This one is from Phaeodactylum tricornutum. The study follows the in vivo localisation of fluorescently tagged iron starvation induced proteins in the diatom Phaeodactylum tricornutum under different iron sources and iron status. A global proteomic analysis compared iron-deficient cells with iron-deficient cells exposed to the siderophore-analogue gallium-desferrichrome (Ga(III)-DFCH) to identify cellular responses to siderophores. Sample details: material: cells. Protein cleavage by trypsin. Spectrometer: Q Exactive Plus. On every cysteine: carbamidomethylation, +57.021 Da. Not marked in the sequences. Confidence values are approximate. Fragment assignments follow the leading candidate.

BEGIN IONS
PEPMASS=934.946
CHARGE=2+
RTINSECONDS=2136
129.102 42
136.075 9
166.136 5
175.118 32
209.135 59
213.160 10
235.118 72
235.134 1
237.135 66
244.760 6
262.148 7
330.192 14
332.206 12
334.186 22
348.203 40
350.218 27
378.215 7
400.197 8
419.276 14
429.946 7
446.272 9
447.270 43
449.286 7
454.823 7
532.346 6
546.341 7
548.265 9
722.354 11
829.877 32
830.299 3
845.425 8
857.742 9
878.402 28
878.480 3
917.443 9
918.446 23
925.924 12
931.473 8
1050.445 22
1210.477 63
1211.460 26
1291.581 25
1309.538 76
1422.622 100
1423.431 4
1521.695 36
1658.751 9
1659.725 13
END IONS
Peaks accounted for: imm. Y = 136.08; y1 = 175.12; internal-VI = 213.16; internal-PH = 235.12; internal-HV = 237.14; b3-H2O = 330.19; internal-PHV = 334.19; b3 = 348.20; internal-HVI = 350.22; a4 = 419.28; b4 = 447.27; internal-HVIV = 449.29; internal-PHVIV = 546.34; y5 = 548.27; y14²⁺ = 829.88; y15²⁺ = 878.40; y9 = 1050.45; y10 = 1210.48; y11 = 1309.54; y12 = 1422.62; y13 = 1521.70; y14 = 1658.75
Peptide: IPHVIVCGH(+15.99)YECGGVR
Reliability: fair, 70%
Other possibilities: other (speculative, 30%)